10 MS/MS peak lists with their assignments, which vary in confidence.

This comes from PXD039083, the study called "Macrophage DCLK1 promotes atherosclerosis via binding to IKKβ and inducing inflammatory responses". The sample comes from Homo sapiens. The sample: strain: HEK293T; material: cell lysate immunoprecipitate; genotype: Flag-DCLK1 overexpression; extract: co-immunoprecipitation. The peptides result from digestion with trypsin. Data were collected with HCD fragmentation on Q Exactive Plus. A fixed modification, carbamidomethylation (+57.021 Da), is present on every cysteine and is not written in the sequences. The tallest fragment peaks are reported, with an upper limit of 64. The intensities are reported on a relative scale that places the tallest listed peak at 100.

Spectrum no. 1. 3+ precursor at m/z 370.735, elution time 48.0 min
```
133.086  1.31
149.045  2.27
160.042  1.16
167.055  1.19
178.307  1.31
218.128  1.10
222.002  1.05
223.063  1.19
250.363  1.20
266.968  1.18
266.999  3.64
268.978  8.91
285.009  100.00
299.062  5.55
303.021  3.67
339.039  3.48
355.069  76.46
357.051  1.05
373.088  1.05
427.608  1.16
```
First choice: no peptide assigned

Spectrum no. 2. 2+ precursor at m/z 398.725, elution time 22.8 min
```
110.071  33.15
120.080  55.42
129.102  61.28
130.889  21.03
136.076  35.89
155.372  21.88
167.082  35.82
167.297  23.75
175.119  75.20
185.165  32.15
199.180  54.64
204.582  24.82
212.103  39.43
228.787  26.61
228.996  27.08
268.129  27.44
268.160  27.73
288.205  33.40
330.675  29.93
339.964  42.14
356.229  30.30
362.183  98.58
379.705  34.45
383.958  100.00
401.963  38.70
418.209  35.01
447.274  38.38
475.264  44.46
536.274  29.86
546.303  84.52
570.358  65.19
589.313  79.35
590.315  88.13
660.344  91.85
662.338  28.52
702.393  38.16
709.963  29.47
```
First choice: no peptide assigned

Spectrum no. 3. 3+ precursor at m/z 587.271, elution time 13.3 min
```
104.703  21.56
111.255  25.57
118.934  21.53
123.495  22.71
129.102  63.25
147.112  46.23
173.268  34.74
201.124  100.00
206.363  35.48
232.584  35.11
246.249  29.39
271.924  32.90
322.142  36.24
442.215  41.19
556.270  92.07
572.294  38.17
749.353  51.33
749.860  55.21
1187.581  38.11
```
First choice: not identified

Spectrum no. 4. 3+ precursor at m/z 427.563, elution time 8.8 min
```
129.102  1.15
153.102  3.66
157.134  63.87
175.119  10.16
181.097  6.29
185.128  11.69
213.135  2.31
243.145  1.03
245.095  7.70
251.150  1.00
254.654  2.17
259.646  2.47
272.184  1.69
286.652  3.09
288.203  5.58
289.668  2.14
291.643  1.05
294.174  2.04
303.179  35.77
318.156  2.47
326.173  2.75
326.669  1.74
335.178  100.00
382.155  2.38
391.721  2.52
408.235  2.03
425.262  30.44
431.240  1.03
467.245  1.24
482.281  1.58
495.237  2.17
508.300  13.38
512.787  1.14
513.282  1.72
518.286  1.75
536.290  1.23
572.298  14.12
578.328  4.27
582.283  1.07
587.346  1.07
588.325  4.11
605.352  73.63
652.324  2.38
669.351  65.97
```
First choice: unidentified

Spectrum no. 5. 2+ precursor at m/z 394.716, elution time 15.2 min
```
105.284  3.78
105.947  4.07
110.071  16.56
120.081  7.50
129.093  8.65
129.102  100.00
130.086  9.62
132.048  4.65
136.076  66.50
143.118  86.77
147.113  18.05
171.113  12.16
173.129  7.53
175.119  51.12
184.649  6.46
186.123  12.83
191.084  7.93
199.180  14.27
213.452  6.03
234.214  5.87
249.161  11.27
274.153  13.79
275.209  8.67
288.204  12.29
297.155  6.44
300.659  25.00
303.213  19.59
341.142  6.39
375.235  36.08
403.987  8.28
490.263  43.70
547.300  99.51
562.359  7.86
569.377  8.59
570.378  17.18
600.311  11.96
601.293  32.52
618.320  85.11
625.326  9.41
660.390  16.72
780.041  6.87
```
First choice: GLQDSIR 90%
Calculated mass: 787.4188 Da
Fragment annotation:
143.118  a2
618.320  y5
175.119  y1
490.263  y4
375.235  y3
601.293  y5-NH3
300.659  y5-H2O++
288.204  y2
171.113  b2
600.311  y5-H2O

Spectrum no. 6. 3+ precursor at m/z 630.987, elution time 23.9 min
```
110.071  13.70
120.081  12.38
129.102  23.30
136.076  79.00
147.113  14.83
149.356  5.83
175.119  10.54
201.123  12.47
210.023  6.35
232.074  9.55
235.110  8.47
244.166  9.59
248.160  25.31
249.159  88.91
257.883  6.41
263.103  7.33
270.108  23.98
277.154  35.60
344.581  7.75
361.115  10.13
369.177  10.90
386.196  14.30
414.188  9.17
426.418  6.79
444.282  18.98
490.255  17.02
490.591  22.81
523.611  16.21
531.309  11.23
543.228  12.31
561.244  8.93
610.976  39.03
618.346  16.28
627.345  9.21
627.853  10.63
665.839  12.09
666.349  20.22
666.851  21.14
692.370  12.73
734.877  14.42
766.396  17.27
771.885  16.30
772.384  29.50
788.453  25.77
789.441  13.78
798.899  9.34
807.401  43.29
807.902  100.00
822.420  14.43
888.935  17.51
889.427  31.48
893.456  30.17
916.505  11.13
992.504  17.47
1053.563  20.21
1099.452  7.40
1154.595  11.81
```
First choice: unassigned

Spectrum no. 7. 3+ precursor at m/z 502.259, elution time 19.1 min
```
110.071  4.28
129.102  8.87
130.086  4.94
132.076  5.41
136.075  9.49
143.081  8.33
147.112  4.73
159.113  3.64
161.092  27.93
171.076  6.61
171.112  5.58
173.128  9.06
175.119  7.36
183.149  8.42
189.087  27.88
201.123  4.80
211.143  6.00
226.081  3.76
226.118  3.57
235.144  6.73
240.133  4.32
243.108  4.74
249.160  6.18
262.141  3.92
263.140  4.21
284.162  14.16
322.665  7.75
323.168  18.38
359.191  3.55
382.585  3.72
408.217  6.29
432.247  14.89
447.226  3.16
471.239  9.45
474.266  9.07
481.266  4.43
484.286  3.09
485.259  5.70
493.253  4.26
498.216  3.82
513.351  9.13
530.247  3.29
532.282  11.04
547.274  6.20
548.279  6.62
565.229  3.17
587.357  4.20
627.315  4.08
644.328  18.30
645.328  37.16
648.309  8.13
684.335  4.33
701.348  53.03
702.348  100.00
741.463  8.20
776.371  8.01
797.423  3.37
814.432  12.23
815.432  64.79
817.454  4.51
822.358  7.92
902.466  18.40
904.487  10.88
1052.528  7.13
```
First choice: no reliable match

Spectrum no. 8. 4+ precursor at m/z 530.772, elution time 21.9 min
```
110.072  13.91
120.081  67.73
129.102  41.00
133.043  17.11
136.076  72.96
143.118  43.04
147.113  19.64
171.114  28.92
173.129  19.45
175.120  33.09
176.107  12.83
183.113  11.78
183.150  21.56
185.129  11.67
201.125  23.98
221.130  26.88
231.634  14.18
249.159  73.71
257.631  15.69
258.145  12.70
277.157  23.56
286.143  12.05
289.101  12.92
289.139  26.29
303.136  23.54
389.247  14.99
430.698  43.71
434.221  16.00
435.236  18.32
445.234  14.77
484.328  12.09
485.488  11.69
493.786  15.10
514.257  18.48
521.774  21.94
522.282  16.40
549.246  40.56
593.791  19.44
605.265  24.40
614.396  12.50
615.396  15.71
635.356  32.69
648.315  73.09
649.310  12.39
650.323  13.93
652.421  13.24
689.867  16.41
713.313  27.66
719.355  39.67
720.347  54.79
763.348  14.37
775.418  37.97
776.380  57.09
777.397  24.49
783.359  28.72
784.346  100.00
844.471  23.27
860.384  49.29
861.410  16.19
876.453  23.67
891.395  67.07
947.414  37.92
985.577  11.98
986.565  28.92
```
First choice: no confident match

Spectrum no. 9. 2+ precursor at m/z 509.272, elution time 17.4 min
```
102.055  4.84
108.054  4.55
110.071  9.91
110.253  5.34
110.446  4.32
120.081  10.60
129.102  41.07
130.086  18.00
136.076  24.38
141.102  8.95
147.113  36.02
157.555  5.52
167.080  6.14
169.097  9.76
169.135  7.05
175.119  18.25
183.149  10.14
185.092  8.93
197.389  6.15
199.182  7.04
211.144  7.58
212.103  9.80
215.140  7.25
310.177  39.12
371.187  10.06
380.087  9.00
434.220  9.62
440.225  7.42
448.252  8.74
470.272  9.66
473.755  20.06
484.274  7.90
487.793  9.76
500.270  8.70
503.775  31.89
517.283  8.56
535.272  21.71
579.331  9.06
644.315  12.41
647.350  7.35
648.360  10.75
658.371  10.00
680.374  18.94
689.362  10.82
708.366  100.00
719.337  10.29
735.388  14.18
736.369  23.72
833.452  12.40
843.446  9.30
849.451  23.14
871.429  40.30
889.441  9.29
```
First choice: KVADFFYK 50% or something unlisted 50%
Fragment annotation:
708.366  b6
129.102  y1-H2O
871.429  b7
310.177  y2
147.113  y1
136.076  imm(Y)
680.374  a6
130.086  y1-NH3
120.081  imm(F)
719.337  y5
889.441  y7
500.270  p-H2O++
211.144  b2-NH3

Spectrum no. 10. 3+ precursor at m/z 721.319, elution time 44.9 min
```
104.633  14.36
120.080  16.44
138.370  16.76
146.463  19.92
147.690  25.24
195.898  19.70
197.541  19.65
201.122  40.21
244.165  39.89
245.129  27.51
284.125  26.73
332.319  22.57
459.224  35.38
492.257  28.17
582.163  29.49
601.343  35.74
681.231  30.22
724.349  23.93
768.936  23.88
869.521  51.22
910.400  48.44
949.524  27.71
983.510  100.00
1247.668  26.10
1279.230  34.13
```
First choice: none found